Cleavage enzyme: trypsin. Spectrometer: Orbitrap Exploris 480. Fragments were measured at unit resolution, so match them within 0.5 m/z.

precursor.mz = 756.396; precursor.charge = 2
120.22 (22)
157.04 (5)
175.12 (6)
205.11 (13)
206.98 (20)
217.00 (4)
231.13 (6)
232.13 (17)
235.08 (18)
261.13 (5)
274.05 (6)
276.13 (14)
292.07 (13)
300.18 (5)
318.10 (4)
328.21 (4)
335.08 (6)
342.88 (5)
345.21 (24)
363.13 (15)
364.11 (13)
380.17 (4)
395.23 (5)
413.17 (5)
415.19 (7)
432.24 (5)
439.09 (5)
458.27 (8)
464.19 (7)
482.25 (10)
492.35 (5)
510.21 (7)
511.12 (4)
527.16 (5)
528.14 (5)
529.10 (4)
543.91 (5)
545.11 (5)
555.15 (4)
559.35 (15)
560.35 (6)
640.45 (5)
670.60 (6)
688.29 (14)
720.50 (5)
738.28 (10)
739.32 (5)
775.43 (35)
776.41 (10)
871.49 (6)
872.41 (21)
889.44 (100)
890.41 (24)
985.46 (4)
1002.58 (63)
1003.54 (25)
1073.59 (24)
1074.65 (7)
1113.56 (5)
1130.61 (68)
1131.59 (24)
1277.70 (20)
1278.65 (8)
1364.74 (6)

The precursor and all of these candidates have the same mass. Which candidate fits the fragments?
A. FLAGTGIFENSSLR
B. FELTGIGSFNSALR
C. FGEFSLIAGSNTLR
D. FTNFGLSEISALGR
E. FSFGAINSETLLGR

Answer: E

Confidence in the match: 0.99
What each peak is: 157.04 -> y1-18, 175.12 -> y1, 206.98 -> a2, 217.00 -> b2-18, 232.13 -> y2, 235.08 -> b2, 328.21 -> y3-17, 345.21 -> y3, 439.09 -> b4, 458.27 -> y4, 482.25 -> a5, 492.35 -> b5-18, 510.21 -> b5, 559.35 -> y5, 560.35 -> y5 isotope, 688.29 -> y6, 775.43 -> y7, 776.41 -> y7 isotope, 871.49 -> y8-18, 872.41 -> y8-17, 889.44 -> y8, 890.41 -> y8 isotope, 985.46 -> y9-17, 1002.58 -> y9, 1003.54 -> y9 isotope, 1073.59 -> y10, 1074.65 -> y10 isotope, 1113.56 -> y11-17, 1130.61 -> y11, 1131.59 -> y11 isotope, 1277.70 -> y12, 1278.65 -> y12 isotope, 1364.74 -> y13